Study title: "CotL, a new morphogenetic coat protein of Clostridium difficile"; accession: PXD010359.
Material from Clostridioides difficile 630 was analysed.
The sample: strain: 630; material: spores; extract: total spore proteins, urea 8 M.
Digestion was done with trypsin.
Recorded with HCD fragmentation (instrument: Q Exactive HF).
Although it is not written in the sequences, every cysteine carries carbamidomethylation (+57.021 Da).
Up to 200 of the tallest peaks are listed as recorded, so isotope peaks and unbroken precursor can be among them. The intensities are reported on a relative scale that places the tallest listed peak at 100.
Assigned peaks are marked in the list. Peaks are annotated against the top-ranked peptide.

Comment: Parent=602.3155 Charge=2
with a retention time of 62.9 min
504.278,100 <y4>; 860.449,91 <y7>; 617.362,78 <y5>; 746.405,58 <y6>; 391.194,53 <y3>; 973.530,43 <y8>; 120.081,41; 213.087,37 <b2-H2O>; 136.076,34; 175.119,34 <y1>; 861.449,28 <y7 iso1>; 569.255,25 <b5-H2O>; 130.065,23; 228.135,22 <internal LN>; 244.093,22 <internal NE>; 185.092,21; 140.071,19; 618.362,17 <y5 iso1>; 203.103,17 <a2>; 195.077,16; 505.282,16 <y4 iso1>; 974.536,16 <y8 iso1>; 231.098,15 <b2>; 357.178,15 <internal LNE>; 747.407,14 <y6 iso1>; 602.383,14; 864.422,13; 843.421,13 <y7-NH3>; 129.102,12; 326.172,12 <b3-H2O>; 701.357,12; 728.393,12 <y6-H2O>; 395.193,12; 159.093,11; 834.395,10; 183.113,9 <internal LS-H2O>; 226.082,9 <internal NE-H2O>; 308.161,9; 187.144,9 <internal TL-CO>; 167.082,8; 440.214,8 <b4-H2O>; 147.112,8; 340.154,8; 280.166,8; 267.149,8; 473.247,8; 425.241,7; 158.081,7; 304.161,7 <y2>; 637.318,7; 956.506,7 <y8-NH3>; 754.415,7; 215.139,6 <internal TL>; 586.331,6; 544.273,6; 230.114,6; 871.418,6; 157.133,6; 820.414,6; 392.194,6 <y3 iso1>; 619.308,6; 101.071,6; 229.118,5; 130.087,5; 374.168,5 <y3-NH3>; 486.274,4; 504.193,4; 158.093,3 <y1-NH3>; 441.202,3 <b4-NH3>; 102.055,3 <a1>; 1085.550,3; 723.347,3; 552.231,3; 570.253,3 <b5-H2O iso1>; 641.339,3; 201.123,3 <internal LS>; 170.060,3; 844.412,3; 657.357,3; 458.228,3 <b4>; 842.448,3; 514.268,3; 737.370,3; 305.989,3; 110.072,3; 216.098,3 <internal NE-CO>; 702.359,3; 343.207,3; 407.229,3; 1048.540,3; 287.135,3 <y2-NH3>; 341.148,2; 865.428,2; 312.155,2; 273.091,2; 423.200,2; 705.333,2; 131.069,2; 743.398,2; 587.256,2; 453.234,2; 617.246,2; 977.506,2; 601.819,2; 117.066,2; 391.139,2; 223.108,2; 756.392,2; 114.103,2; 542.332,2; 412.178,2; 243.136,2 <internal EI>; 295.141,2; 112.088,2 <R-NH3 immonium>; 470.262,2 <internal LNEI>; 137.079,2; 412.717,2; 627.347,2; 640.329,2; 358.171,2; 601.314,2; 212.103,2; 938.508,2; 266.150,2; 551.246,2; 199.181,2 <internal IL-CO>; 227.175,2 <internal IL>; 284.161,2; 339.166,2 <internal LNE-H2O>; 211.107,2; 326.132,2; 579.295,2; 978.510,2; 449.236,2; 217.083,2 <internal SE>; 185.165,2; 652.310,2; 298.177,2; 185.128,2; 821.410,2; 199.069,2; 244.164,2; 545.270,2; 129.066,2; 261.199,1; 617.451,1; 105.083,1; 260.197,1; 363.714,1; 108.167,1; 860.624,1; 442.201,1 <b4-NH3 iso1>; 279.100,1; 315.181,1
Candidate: ETLNEILSER
Confidence in the match: very strong
Modified residues: none
Molecular formula: C50H86N14O20
Backbone bonds with an ion: 8 of 9
Protein match: ATP-dependent Clp protease proteolytic subunit (clpP1, Q180F0)
Organism: Clostridioides difficile
Order taken from the database: E1-T2